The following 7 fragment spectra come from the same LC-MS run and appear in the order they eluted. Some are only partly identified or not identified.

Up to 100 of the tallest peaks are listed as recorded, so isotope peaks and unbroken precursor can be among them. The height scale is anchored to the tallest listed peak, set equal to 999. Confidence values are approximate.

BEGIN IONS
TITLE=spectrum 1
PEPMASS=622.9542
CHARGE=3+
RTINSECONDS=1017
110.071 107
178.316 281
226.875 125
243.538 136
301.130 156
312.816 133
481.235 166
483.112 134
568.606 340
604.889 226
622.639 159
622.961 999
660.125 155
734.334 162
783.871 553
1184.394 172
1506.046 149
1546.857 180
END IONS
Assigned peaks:
| m/z | ion |
|---|---|
| 734.334 | y11²⁺ |
| 783.871 | y12²⁺ |
| 301.130 | b2 |
| 110.071 | imm(H) |
Peptide matches:
  YHVQNREDYHTYNK, 0.60
Measured neutral mass: 1865.841 Da

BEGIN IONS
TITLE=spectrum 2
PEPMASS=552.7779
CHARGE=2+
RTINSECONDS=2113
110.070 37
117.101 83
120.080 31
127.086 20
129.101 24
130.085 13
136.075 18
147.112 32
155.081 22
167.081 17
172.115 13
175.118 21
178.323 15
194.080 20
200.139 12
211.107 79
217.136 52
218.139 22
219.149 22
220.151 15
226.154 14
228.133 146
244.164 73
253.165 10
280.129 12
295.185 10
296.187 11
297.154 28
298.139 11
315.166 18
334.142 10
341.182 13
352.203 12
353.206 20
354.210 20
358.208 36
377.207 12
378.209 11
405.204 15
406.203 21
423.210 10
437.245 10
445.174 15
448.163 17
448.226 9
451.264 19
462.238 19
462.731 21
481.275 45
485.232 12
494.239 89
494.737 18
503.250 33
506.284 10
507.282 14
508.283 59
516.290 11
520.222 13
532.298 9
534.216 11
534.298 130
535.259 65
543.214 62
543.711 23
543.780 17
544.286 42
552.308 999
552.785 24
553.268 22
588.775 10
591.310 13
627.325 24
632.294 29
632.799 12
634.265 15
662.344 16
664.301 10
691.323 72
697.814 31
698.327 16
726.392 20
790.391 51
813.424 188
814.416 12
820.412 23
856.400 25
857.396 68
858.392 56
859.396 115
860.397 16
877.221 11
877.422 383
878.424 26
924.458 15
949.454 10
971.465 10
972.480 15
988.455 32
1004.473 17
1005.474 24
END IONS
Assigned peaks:
| m/z | ion |
|---|---|
| 147.112 | y1 |
| 244.164 | y2 |
| 358.208 | y3 |
| 544.286 | y4 |
| 691.323 | y5 |
| 790.391 | y6 |
| 877.422 | y7 |
| 1005.474 | y8 |
| 503.250 | y8²⁺ |
| 228.133 | b2 |
| 315.166 | b3 |
| 129.101 | y1-H2O |
| 130.085 | y1-NH3 |
| 226.154 | y2-H2O |
| 341.182 | y3-NH3 |
| 627.325 | y5-CH4SO |
| 726.392 | y6-CH4SO |
| 813.424 | y7-CH4SO |
| 988.455 | y8-NH3 |
| 494.239 | y8-H2O²⁺ |
| 211.107 | b2-NH3 |
| 297.154 | b3-H2O |
| 298.139 | b3-NH3 |
| 200.139 | a2 |
| 334.142 | int. SVM[Oxidation] |
| 448.163 | int. M[Oxidation]WN |
| 520.222 | int. SVM[Oxidation]W |
| 494.737 | y8-H2O²⁺ M+1 |
| 878.424 | y7 M+1 |
Peptide matches:
  VQSVM[Oxidation]WNPK, 0.99
Chemical formula: C49H77N13O14S
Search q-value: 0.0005
Measured neutral mass: 1103.541 Da
Residues the ladder does not order: none

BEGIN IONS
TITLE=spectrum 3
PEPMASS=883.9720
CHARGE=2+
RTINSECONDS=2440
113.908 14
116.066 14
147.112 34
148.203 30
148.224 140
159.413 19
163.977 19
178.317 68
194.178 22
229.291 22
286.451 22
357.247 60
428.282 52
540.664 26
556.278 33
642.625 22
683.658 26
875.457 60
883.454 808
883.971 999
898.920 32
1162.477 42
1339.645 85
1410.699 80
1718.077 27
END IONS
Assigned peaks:
| m/z | ion |
|---|---|
| 147.112 | y1 |
| 357.247 | y3 |
| 428.282 | y4 |
| 556.278 | b10²⁺ |
| 1339.645 | b12 |
| 1410.699 | b13 |
| 875.457 | p-NH3²⁺ |
| 883.971 | p²⁺ |
Peptide matches:
  RLNGQEEANVVEAPIK, 0.90
Chemical formula: C75H127N23O26
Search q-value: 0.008
Measured neutral mass: 1765.929 Da
Residues the ladder does not order: R1-V10, V11-E12, P14-I15

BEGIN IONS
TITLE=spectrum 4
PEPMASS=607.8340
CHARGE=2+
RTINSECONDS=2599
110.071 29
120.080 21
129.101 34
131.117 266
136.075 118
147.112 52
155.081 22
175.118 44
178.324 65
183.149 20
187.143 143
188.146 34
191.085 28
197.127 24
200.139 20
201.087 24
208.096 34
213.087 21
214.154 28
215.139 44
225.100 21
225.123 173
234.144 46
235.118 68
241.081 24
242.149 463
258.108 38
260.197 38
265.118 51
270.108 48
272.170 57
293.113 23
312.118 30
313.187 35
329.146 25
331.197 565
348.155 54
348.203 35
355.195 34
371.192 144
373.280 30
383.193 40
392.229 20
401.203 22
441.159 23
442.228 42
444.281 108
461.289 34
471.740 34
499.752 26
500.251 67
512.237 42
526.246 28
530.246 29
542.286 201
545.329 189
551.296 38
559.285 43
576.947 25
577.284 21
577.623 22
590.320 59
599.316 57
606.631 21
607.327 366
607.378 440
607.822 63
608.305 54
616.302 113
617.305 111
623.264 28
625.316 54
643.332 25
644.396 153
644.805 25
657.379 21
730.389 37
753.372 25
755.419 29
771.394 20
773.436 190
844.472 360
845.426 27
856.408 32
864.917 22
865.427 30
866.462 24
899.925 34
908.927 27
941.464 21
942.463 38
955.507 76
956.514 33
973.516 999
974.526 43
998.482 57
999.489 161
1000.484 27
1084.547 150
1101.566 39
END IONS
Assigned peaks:
| m/z | ion |
|---|---|
| 147.112 | y1 |
| 234.144 | y2 |
| 331.197 | y3 |
| 444.281 | y4 |
| 545.329 | y5 |
| 644.396 | y6 |
| 773.436 | y7 |
| 844.472 | y8 |
| 973.516 | y9 |
| 1101.566 | y10 |
| 551.296 | y10²⁺ |
| 242.149 | b2 |
| 371.192 | b3 |
| 442.228 | b4 |
| 771.394 | b7 |
| 129.101 | y1-H2O |
| 313.187 | y3-H2O |
| 755.419 | y7-H2O |
| 955.507 | y9-H2O |
| 1084.547 | y10-NH3 |
| 542.286 | y10-H2O²⁺ |
| 225.123 | b2-NH3 |
| 753.372 | b7-H2O |
| 866.462 | b8-H2O |
| 214.154 | a2 |
| 599.316 | p-NH3²⁺ |
| 187.143 | int. TL-CO |
| 197.127 | int. TL-H2O |
| 201.087 | int. EA |
| 215.139 | int. TL |
| 258.108 | int. QE |
| 329.146 | int. QEA |
| 401.203 | int. AEVT |
| 188.146 | int. TL-CO M+1 |
| 956.514 | y9-H2O M+1 |
| 974.526 | y9 M+1 |
Peptide matches:
  LQEAEVTLPSK, 0.99
Chemical formula: C53H91N13O19
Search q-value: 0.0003
Measured neutral mass: 1213.653 Da
Residues the ladder does not order: none

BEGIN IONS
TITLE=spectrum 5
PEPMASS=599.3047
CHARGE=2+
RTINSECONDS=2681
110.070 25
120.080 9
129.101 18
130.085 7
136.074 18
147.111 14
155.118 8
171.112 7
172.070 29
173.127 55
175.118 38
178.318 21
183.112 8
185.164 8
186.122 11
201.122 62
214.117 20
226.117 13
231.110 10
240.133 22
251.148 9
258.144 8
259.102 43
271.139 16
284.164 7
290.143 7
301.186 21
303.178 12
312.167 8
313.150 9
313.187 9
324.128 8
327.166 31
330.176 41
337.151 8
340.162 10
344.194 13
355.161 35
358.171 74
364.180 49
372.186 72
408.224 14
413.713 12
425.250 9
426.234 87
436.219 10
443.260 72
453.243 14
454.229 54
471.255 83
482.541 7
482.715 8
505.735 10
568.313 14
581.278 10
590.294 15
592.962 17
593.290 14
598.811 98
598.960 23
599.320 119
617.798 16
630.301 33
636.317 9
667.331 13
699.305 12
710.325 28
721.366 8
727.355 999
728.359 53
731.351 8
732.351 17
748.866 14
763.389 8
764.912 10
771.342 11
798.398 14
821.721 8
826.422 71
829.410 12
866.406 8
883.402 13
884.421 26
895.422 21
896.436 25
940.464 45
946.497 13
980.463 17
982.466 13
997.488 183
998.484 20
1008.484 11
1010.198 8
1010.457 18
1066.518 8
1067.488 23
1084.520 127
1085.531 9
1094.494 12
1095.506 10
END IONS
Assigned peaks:
| m/z | ion |
|---|---|
| 175.118 | y1 |
| 303.178 | y2 |
| 630.301 | y4 |
| 727.355 | y5 |
| 364.180 | y5²⁺ |
| 826.422 | y6 |
| 413.713 | y6²⁺ |
| 940.464 | y7 |
| 997.488 | y8 |
| 1084.520 | y9 |
| 201.122 | b2 |
| 258.144 | b3 |
| 372.186 | b4 |
| 471.255 | b5 |
| 568.313 | b6 |
| 895.422 | b8 |
| 710.325 | y5-NH3 |
| 980.463 | y8-NH3 |
| 1066.518 | y9-H2O |
| 1067.488 | y9-NH3 |
| 183.112 | b2-H2O |
| 240.133 | b3-H2O |
| 355.161 | b4-NH3 |
| 453.243 | b5-H2O |
| 454.229 | b5-NH3 |
| 173.127 | a2 |
| 344.194 | a4 |
| 443.260 | a5 |
| 590.294 | p-H2O²⁺ |
| 172.070 | int. GN |
| 186.122 | int. NV-CO |
| 214.117 | int. NV |
| 259.102 | int. SGN |
| 271.139 | int. GNV |
| 358.171 | int. SGNV |
| 728.359 | y5 M+1 |
| 998.484 | y8 M+1 |
| 1085.531 | y9 M+1 |
Peptide matches:
  LSGNVPC[Nethylmaleimide]VQR, 0.99
Chemical formula: C50H84N16O16S
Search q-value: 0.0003
Measured neutral mass: 1196.595 Da
Residues the ladder does not order: C7-V8

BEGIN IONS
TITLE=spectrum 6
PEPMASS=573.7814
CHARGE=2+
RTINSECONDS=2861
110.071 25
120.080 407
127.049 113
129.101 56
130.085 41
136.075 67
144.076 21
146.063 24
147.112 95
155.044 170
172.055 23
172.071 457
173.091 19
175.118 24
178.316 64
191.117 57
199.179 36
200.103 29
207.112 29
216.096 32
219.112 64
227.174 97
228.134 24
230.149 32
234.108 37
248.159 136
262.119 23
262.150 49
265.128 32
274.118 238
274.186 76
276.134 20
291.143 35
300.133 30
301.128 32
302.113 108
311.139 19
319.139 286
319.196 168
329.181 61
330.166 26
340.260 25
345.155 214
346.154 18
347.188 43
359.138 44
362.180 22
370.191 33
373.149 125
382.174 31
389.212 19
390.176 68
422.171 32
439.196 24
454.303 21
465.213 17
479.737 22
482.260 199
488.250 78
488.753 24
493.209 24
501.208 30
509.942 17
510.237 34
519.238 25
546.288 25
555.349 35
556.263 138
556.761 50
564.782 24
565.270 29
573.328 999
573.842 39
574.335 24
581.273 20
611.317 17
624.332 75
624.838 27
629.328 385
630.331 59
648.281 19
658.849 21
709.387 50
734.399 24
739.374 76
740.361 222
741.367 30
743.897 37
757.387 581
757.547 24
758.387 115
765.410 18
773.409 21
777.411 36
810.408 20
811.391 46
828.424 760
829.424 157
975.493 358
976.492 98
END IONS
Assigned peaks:
| m/z | ion |
|---|---|
| 147.112 | y1 |
| 248.159 | y2 |
| 319.196 | y3 |
| 482.260 | y4 |
| 629.328 | y5 |
| 757.387 | y6 |
| 828.424 | y7 |
| 975.493 | y8 |
| 488.250 | y8²⁺ |
| 172.071 | b2 |
| 319.139 | b3 |
| 390.176 | b4 |
| 129.101 | y1-H2O |
| 130.085 | y1-NH3 |
| 230.149 | y2-H2O |
| 611.317 | y5-H2O |
| 739.374 | y6-H2O |
| 740.361 | y6-NH3 |
| 370.191 | y6-H2O²⁺ |
| 810.408 | y7-H2O |
| 811.391 | y7-NH3 |
| 479.737 | y8-NH3²⁺ |
| 155.044 | b2-NH3 |
| 301.128 | b3-H2O |
| 302.113 | b3-NH3 |
| 373.149 | b4-NH3 |
| 501.208 | b5-NH3 |
| 648.281 | b6-NH3 |
| 144.076 | a2 |
| 291.143 | a3 |
| 362.180 | a4 |
| 565.270 | p-NH3²⁺ |
| 173.091 | int. AT |
| 191.117 | int. FA-CO |
| 200.103 | int. AQ |
| 219.112 | int. FA |
| 262.119 | int. NF |
| 276.134 | int. QF |
| 311.139 | int. FY |
| 382.174 | int. FYA |
| 439.196 | int. QFY |
| 510.237 | int. AQFY |
| 120.080 | imm(F) |
| 136.075 | imm(Y) |
| 488.753 | y8²⁺ M+1 |
| 630.331 | y5 M+1 |
| 741.367 | y6-NH3 M+1 |
| 758.387 | y6 M+1 |
| 829.424 | y7 M+1 |
| 976.492 | y8 M+1 |
Peptide matches:
  GNFAQFYATK, 0.99
Chemical formula: C54H75N13O15
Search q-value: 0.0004
Measured neutral mass: 1145.548 Da
Residues the ladder does not order: G1-N2

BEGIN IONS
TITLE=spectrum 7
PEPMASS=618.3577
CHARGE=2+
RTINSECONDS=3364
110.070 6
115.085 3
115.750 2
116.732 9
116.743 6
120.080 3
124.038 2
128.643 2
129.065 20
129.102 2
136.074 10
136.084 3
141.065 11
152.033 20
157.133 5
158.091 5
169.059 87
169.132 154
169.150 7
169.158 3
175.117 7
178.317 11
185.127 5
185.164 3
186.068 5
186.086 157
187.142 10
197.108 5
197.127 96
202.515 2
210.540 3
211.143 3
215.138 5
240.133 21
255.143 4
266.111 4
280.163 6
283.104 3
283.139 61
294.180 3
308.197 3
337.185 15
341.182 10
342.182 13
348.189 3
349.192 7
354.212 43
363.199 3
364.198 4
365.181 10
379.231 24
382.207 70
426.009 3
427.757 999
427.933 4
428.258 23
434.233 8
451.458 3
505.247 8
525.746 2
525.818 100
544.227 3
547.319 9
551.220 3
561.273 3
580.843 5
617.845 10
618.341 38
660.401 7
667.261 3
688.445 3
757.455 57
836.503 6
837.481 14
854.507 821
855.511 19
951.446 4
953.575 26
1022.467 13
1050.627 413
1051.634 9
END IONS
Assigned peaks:
| m/z | ion |
|---|---|
| 175.117 | y1 |
| 363.199 | y3 |
| 434.233 | y4 |
| 547.319 | y5 |
| 660.401 | y6 |
| 757.455 | y7 |
| 379.231 | y7²⁺ |
| 854.507 | y8 |
| 427.757 | y8²⁺ |
| 953.575 | y9 |
| 1050.627 | y10 |
| 525.818 | y10²⁺ |
| 186.086 | b2 |
| 283.139 | b3 |
| 382.207 | b4 |
| 836.503 | y8-H2O |
| 837.481 | y8-NH3 |
| 580.843 | y11-H2O²⁺ |
| 169.059 | b2-NH3 |
| 266.111 | b3-NH3 |
| 364.198 | b4-H2O |
| 365.181 | b4-NH3 |
| 158.091 | a2 |
| 255.143 | a3 |
| 354.212 | a4 |
| 157.133 | int. LA-CO |
| 169.132 | int. PV-CO |
| 185.127 | int. LA |
| 197.127 | int. PV |
| 211.143 | int. PL |
| 294.180 | int. PVP |
| 308.197 | int. PPL |
| 428.258 | y8²⁺ M+1 |
| 855.511 | y8 M+1 |
| 1051.634 | y10 M+1 |
Peptide matches:
  GQPVPPLLASTR, 0.90
Chemical formula: C55H94N16O16
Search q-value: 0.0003
Measured neutral mass: 1234.701 Da
Residues the ladder does not order: G1-Q2, S10-T11

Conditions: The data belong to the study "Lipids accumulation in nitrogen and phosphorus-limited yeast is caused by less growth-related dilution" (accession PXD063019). Species in the dataset: Yarrowia lipolytica and Rhodotorula toruloides. Recorded for this sample: strain: IFO0880; material: cells; method: label-free data-dependent acquisition, Orbitrap Fusion Lumos. Enzyme used for proteolysis: trypsin. Tandem mass spectra were obtained by HCD.